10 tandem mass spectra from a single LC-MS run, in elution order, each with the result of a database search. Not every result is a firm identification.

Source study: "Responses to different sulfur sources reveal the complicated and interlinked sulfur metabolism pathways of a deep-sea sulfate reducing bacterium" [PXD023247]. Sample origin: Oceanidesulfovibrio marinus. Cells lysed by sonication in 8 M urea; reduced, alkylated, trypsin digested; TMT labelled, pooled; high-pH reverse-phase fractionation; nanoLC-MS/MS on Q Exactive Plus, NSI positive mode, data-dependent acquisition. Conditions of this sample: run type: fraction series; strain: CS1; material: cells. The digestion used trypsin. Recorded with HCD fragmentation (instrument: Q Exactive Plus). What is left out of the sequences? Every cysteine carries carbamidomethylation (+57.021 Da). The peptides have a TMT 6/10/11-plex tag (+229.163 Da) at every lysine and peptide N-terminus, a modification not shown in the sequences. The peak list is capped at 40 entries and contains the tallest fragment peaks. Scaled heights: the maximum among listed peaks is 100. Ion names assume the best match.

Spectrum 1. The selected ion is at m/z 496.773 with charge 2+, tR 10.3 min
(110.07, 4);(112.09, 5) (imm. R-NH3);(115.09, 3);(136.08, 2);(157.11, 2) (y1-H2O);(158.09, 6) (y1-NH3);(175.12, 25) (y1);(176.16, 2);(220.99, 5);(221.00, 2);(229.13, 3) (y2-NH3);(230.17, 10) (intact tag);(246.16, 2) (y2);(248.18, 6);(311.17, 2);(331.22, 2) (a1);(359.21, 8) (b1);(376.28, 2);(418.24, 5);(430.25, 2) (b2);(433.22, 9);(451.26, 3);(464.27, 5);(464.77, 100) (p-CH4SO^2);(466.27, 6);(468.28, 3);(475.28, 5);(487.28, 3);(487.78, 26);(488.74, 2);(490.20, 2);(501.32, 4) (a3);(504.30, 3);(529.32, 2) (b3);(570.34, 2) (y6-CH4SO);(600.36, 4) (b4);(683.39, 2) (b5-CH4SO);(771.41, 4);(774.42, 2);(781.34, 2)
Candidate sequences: {"EAVAM[Oxidation]AR": "90%"}
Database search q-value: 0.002

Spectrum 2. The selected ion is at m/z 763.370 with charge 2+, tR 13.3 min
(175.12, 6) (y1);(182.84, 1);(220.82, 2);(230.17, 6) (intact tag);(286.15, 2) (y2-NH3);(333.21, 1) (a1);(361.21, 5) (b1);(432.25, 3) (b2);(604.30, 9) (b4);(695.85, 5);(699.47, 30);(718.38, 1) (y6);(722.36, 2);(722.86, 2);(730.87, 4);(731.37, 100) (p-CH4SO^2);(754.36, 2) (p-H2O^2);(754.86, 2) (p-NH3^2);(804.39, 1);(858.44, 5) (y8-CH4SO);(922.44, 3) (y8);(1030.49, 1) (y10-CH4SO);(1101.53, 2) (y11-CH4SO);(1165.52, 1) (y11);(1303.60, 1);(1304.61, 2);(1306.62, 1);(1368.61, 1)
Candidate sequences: {"MAGDGM[Oxidation]NSTIQR": "90%"}
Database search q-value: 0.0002; Source protein: Cell shape-determining protein MreB (mreB, A0A6P1ZIH9); Protein's organism: Oceanidesulfovibrio marinus

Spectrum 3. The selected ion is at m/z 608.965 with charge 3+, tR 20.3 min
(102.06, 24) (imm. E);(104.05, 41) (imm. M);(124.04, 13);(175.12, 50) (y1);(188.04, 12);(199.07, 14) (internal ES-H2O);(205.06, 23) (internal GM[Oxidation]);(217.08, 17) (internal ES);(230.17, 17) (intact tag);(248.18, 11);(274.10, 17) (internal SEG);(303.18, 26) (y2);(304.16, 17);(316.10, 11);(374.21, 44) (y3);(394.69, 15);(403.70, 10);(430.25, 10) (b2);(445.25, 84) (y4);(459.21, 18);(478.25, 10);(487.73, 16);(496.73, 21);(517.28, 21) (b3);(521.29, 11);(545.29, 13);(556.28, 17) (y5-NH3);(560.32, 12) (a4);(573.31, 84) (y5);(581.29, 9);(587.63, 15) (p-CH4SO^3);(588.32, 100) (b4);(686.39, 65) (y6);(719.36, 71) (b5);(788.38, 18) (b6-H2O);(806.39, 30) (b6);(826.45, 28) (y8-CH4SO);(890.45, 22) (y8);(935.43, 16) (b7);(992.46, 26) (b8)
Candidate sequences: {"AESAMSEGM[Oxidation]LQAAQR": "99%"}
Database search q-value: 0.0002

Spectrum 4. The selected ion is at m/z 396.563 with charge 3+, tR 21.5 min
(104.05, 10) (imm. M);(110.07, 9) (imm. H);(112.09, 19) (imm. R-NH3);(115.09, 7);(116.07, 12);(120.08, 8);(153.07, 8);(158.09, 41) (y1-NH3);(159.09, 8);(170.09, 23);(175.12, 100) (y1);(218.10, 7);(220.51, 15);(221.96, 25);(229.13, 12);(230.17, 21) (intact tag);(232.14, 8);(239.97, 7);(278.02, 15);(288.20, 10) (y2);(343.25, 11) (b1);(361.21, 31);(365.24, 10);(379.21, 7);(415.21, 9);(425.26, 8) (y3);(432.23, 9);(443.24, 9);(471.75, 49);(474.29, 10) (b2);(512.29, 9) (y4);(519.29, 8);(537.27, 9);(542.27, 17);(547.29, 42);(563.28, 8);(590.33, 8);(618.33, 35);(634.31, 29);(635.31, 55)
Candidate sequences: {"LMTTSHIR": "99%"}
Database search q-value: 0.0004; Source protein: Dissimilatory-type sulfite reductase subunit beta (dsrB, A0A6P1ZKV4); Protein's organism: Oceanidesulfovibrio marinus

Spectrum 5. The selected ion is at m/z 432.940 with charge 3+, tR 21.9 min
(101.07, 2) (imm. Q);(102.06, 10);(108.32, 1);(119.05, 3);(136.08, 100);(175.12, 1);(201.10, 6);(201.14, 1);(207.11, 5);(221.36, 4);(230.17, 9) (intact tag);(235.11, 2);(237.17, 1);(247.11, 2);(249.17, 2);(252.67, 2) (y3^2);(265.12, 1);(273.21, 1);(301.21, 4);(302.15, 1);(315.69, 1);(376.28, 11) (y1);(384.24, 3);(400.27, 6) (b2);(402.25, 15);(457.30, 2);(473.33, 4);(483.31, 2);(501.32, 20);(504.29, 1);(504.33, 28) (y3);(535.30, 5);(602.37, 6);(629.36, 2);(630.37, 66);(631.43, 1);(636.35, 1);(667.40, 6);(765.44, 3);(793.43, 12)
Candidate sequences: {"GLPPAQGAK": "80%"}
Probably mixed in: ATVEYAGK [z=3] - b2 402.25, b3 501.32, b4 630.37, y4 667.40, b5 793.43

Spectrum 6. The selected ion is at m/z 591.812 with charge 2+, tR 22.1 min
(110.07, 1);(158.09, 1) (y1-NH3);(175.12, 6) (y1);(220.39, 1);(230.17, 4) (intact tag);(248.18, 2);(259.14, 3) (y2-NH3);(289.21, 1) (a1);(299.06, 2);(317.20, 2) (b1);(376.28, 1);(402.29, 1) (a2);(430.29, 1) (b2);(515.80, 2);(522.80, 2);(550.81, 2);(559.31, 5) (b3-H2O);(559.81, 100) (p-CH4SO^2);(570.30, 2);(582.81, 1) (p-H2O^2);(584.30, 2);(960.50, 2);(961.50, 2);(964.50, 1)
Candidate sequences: {"SLM[Oxidation]MAGATR": "50%", "SLMM[Oxidation]AGATR": "40%"}

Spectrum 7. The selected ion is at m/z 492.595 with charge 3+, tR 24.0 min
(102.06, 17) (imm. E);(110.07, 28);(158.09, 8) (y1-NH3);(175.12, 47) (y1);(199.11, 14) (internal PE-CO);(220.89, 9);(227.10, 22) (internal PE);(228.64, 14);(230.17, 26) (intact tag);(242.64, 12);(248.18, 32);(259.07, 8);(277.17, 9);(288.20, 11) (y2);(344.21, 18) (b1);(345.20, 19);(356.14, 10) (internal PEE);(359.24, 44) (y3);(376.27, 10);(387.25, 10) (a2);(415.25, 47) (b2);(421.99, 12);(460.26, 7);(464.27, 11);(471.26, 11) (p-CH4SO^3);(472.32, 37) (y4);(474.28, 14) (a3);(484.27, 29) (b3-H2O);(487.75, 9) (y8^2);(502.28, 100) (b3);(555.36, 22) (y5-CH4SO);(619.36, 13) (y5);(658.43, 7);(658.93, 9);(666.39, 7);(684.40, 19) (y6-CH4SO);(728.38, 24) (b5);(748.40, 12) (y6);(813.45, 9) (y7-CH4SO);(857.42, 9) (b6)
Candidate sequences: {"NASPEEM[Oxidation]IAIR": "99%"}
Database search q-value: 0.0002

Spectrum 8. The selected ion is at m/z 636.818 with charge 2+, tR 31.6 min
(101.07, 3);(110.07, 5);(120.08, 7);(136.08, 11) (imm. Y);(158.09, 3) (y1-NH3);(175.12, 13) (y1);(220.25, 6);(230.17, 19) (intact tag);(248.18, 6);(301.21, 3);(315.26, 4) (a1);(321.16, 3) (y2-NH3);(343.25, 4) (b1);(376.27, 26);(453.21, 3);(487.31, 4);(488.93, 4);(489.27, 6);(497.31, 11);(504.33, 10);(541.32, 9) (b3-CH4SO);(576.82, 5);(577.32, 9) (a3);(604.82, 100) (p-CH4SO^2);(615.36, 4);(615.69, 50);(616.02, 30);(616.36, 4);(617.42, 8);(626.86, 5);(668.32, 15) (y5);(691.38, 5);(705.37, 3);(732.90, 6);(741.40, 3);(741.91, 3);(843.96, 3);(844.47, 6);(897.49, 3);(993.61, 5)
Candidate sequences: {"LM[Oxidation]DIGCYR": "90%"}
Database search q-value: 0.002; Source protein: Small ribosomal subunit protein uS13 (rpsM, A0A6P1ZCU5); Protein's organism: Oceanidesulfovibrio marinus

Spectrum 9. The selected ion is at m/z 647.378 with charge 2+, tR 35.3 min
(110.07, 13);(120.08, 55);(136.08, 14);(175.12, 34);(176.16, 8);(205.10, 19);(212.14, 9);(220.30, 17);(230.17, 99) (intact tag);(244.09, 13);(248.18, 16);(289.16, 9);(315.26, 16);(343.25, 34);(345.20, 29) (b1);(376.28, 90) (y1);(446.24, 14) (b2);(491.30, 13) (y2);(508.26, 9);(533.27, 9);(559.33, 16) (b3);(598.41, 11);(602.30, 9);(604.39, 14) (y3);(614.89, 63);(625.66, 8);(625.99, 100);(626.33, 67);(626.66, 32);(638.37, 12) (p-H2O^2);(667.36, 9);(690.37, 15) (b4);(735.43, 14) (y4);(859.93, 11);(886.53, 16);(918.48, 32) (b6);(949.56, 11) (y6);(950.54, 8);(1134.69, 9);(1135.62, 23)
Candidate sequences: {"DTLMLDK": "99%"}
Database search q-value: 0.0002; Source protein: DNA-directed RNA polymerase subunit beta (rpoB, A0ABX6NLD5); Protein's organism: Oceanidesulfovibrio marinus

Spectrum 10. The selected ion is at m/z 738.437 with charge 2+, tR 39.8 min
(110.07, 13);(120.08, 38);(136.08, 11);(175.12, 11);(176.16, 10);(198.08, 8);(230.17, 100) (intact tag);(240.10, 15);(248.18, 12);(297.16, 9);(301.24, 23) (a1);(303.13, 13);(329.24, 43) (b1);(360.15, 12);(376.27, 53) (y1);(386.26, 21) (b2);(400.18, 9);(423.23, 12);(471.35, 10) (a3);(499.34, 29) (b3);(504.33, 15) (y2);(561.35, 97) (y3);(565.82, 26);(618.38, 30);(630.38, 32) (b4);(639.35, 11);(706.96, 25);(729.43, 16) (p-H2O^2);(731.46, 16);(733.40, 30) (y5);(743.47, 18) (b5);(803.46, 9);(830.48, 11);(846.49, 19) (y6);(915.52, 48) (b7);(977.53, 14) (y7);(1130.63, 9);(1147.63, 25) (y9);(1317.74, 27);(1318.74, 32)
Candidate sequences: {"VGLMLGDGQK": "99%"}
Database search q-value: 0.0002; Source protein: Glycerol-3-phosphate dehydrogenase [NAD(P)+] (gpsA, A0ABX6NHU0); Protein's organism: Oceanidesulfovibrio marinus